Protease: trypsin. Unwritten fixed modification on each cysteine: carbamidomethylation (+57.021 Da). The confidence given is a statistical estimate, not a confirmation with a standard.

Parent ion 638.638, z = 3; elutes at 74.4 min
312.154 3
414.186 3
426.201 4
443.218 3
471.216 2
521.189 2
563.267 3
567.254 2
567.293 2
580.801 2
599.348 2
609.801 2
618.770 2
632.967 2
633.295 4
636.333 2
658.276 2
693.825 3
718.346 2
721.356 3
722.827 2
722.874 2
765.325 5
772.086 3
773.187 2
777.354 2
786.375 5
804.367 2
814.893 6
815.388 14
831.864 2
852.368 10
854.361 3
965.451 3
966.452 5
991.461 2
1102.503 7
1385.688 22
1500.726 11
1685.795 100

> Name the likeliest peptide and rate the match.
DLGGADGLLHISEMSWGR (prob. 0.99)

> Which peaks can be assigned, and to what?
632.967 = prec-NH3 3+; 765.325 = y6; 786.375 = y14 2+; 814.893 = y15 2+; 852.368 = y7; 965.451 = y8; 1102.503 = y9; 1385.688 = y12; 1500.726 = y13; 1685.795 = y16